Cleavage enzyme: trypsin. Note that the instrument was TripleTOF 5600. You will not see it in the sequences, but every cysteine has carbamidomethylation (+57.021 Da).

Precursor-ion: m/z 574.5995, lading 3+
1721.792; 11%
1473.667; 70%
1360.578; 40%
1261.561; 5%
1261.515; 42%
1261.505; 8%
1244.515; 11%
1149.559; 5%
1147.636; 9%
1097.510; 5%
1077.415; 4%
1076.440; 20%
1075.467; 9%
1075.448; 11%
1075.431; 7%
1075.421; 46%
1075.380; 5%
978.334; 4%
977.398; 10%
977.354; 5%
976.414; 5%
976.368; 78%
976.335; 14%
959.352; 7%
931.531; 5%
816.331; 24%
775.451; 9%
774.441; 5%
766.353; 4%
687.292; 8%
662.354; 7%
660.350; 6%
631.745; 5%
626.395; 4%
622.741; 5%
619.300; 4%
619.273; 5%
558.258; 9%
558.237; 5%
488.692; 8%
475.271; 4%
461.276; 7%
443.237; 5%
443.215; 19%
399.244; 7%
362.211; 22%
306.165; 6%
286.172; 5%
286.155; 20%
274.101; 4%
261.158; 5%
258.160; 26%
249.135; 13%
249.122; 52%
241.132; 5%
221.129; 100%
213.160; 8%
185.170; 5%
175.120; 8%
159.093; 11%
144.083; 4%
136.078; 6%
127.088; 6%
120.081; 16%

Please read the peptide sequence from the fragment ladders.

With a charge of 3+, the precursor at m/z 574.5995 amounts to 1720.777 Da as a neutral molecule.

y series | from C-terminus | start H2O + H+ (19.018):
y1 175.120: +156.102 = R
y2 306.165: +131.045 = M
y3 443.215: +137.050 = H
y4 558.237: +115.022 = D
y5 687.292: +129.055 = E
y6 816.331: +129.039 = E
y7 976.368: +160.037 = C(+57.02)
y8 1075.431: +99.063 = V
y9 1261.505: +186.074 = W
y10 1360.578: +99.073 = V
y11 1473.667: +113.089 = L/I
Step from the last y ion to MH+: 248.12 = possibly F + T (order not shown)

From a start of one proton (1.007), the b ions read from the N-terminal end:
b2 249.122: +248.115 = possibly F + T (order not shown)
b3 362.211: +113.089 = L/I
b4 461.276: +99.065 = V

That gives {248.115}LVWVCEEDHMR; these steps do not settle the rest. Mass does not tell L from I, so L stands for either.

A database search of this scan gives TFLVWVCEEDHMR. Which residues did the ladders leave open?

Gap 248.115 -> TF (248.116)
Calculated mass 1720.770 Da; observed 1720.777 Da.

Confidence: 0.99
What each peak is: 120.081 is immonium F, 159.093 is immonium W, 175.120 is y1, 213.160 is LV internal, 221.129 is a2, 249.122 is b2, 258.160 is VW-CO internal, 261.158 is FL internal, 286.155 is VW internal, 306.165 is y2, 362.211 is b3, 443.215 is y3, 461.276 is b4, 488.692 is y7 2+, 558.237 is y4, 622.741 is y9-NH3 2+, 687.292 is y5, 816.331 is y6, 959.352 is y7-NH3, 976.368 is y7, 1075.431 is y8, 1261.505 is y9, 1261.561 is b10-H2O, 1360.578 is y10, 1473.667 is y11